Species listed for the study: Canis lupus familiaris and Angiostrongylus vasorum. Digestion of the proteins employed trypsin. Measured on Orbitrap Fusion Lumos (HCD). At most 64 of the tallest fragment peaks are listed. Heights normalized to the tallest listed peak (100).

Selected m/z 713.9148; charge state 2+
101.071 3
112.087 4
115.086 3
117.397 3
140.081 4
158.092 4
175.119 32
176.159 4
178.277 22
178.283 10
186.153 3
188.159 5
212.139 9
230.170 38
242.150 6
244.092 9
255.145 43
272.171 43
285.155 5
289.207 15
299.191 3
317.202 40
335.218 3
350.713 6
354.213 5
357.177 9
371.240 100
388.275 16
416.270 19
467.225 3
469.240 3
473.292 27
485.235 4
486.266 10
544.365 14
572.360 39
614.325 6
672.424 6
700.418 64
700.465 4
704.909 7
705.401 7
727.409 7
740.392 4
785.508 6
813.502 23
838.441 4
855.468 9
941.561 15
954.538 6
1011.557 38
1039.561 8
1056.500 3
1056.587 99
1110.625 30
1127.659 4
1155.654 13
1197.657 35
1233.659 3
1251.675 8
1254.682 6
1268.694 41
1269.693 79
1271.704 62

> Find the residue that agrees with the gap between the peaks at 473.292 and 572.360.
The gap comes to 99.068. The residue that fits is valine (V), residue mass 99.068.

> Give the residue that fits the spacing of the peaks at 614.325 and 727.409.
The distance between the peaks is 113.084, which fits the residue mass of leucine or isoleucine (L/I), 113.084.

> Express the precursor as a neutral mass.
The calculation (m/z − 1.00728) × 2 returns 1425.815 Da.

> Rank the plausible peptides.
(+229.16)-SVGVQLQDVPR (confidence 99%)

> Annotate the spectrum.
175.119 y1 | 272.171 y2 | 371.240 y3 | 486.266 y4 | 614.325 y5 | 727.409 y6 | 855.468 y7 | 954.538 y8 | 1011.557 y9 | 1110.625 y10 | 317.202 b1 | 416.270 b2 | 473.292 b3 | 572.360 b4 | 700.418 b5 | 813.502 b6 | 941.561 b7 | 1056.587 b8 | 1155.654 b9 | 158.092 y1-NH3 | 255.145 y2-NH3 | 354.213 y3-NH3 | 469.240 y4-NH3 | 838.441 y7-NH3 | 1039.561 b8-NH3 | 289.207 a1 | 388.275 a2 | 544.365 a4 | 672.424 a5 | 785.508 a6 | 1127.659 a9 | 704.909 prec-H2O(2+) | 705.401 prec-NH3(2+) | 242.150 int. QL | 244.092 int. QD | 285.155 int. GVQ | 357.177 int. LQD | 485.235 int. QLQD | 101.071 immonium Q | 112.087 immonium R-NH3 | 230.170 intact tag

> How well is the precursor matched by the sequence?
A theoretical m/z of 713.9144 puts the error at +0.5 ppm.